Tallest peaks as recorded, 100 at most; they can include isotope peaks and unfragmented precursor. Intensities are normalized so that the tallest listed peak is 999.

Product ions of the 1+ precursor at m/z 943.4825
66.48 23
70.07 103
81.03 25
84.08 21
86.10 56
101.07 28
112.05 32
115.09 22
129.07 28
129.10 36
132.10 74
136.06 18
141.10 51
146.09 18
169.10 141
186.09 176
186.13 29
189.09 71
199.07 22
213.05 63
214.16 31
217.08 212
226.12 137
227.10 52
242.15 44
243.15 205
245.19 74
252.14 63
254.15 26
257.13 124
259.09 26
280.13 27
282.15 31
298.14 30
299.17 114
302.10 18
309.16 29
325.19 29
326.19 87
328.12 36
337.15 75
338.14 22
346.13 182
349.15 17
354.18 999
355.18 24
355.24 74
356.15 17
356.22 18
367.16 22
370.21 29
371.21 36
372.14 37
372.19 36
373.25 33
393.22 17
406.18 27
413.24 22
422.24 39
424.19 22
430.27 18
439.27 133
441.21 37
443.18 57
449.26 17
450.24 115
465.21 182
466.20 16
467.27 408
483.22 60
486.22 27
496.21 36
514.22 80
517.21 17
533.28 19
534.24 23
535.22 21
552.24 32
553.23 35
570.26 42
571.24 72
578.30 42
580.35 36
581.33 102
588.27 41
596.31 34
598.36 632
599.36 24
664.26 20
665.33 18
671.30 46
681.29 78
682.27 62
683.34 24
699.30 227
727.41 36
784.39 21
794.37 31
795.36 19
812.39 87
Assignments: 70.07 [Imm-P]; 86.10 [Imm-L/I]; 101.07 [Imm-Q]; 132.10 [y1]; 189.09 [a2]; 217.08 [b2]; 226.12 [internal PAG]; 245.19 [y2]; 257.13 [internal AGQ]; 280.13 [internal EPA-H2O]; 298.14 [internal EPA]; 299.17 [internal GQI]; 338.14 [internal EEP-H2O]; 346.13 [b3]; 354.18 [internal PAGQ]; 355.18 [internal PAGQ M+1]; 355.24 [y3-H2O]; 356.15 [internal EEP]; 370.21 [internal AGQI]; 373.25 [y3]; 413.24 [y4-NH3]; 430.27 [y4]; 443.18 [b4]; 467.27 [internal PAGQI]; 486.22 [a5]; 496.21 [b5-H2O]; 514.22 [b5]; 553.23 [b6-H2O]; 571.24 [b6]; 581.33 [y6-NH3]; 598.36 [y6]; 599.36 [y6 M+1]; 671.30 [a7]; 681.29 [b7-H2O]; 682.27 [b7-NH3]; 699.30 [b7]; 727.41 [y7]; 784.39 [a8]; 794.37 [b8-H2O]; 795.36 [b8-NH3]; 812.39 [b8]
Assignment: SEEPAGQIL 0.99
Modifications: none | Formula: C40H66N10O16 | Share of listed intensity explained: 63% | Bond coverage: 7 of 8 | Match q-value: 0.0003 | Protein: Serine/arginine repetitive matrix protein 2 (SRRM2, Q9UQ35) | Species: Homo sapiens | Neutral mass: 942.475 Da

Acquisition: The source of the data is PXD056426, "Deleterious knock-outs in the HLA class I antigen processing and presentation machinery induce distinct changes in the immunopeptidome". Sample organism: Homo sapiens. Sample conditions: strain: HAP1; material: cultured cells; extract: HLA class I immunopeptides (W6/32 immunoprecipitation). The spectra come from peptides that were not subjected to protease digestion. Measured on Q Exactive HF (HCD).